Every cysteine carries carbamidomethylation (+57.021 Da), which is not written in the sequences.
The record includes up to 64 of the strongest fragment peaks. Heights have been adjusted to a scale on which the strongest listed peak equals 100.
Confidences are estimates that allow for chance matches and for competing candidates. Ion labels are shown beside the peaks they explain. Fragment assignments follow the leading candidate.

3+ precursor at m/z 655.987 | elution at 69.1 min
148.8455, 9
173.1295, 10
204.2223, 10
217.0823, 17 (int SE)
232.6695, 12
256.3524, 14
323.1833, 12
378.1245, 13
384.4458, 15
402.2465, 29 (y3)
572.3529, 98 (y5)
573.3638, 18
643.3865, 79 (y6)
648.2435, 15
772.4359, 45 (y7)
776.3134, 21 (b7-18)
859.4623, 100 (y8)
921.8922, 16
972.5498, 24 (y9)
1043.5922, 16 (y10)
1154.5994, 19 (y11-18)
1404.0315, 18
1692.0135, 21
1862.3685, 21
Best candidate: DSFDDLTEALSEAGLLNR, high, 90%
Chemical formula: C83H132N22O33
Calculated monoisotopic mass: 1964.9327 Da
Explained intensity: 69%
Backbone bonds with an ion: 7 of 17
Protein: 3-dehydroquinate synthase (aroB, B0M9S9)
Protein's organism: Anaerostipes caccae
Order taken from the database: D1-E8, G14-L15, L16-R18

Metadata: Species in the dataset: Anaerostipes caccae and Pseudoramibacter alactolyticus. The sample: material: cells; time: mid-exponential phase. Proteolysis: trypsin. The instrument in this experiment was Q Exactive; ions were fragmented by HCD.